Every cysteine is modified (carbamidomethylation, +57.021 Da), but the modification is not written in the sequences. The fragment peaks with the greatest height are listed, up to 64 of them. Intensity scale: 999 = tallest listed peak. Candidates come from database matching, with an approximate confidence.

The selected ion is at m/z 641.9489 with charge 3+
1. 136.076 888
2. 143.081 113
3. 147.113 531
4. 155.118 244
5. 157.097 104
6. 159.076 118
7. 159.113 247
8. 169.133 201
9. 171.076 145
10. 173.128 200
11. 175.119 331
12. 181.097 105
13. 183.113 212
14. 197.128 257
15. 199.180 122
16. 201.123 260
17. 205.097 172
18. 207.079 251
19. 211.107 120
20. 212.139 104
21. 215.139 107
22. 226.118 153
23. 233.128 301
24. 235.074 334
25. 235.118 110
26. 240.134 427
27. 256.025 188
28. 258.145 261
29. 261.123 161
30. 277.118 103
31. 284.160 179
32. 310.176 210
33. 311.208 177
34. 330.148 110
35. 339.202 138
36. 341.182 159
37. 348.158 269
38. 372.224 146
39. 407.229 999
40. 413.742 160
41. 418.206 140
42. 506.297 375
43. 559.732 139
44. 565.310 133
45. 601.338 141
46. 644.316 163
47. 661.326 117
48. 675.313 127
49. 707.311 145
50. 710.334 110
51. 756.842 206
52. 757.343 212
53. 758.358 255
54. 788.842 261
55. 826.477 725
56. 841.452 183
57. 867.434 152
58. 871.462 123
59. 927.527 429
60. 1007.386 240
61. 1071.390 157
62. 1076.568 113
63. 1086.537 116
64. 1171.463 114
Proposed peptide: M[Oxidation]SIYEMM[Oxidation]NRDDVPYK 50% or M[Oxidation]SIYEM[Oxidation]MNRDDVPYK 45%
The peaks do not settle the modification site.
Observed mass: 1922.825 Da
Assignments under the best match: 136.076 (imm Y), 147.113 (y1), 171.076 (b2-CH4SO), 207.079 (a2), 235.074 (b2), 284.160 (b3-CH4SO), 310.176 (y2), 330.148 (b3-H2O), 348.158 (b3), 407.229 (y3), 506.297 (y4), 675.313 (y11-CH4SO++), 707.311 (y11++), 756.842 (y12-CH4SO++), 757.343 (y12-CH4SO++ isotope), 788.842 (y12++), 1171.463 (b9-NH3)

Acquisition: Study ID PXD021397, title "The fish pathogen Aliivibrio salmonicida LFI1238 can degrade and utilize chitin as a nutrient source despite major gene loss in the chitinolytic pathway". The analysed material came from Aliivibrio salmonicida LFI1238. Cultures in minimal medium with 1% beta-chitin harvested at mid-exponential phase; supernatant, pellet and chitin-bound fractions; BugBuster lysis, TCA precipitation, short SDS-gel cleanup, in-gel trypsin digestion, C18 ZipTip; label-free LC-MS/MS on Q Exactive. Sample details: strain: LFI1238; medium: minimal medium with 1% beta-chitin as sole carbon source; time: mid-exponential phase. The digestion used trypsin. Fragmentation: HCD; instrument: Q Exactive.